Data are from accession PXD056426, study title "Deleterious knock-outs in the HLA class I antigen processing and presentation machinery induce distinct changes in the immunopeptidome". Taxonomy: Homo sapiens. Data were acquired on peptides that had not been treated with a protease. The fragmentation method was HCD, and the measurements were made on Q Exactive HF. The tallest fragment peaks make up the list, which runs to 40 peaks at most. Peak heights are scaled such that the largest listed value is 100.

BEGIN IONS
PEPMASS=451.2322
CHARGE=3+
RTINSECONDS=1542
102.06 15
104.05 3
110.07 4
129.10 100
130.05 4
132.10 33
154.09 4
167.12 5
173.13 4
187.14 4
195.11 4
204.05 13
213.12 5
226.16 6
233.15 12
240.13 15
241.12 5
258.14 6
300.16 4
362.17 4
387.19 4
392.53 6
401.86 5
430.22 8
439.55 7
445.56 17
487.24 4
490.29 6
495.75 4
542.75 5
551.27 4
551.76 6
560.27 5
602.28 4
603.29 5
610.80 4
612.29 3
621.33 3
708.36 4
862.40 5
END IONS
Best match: KEKEESMKETL
Conf.: confident
Runners-up: none close
PTMs: none
Chemical formula: C56H98N14O22S
Theoretical neutral mass: 1350.6701 Da
Mass error: +3.5 ppm
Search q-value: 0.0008
Neutral mass: 1350.675 Da
Residues whose order the peaks leave open: K3-E5
Fragment annotation: 102.06 is imm. E, 104.05 is imm. M, 132.10 is y(1), 233.15 is y(2), 240.13 is b(2)-H2O, 241.12 is b(2)-NH3, 258.14 is b(2), 387.19 is int EKE, 445.56 is prec-NH3+++, 487.24 is b(8)-NH3++, 490.29 is y(4), 495.75 is b(8)++, 551.27 is b(9)-H2O++, 551.76 is b(9)-NH3++, 560.27 is b(9)++, 602.28 is b(10)-NH3++, 603.29 is y(10)-H2O++, 610.80 is b(10)++, 612.29 is y(10)++, 621.33 is y(5), 708.36 is y(6), 862.40 is b(7)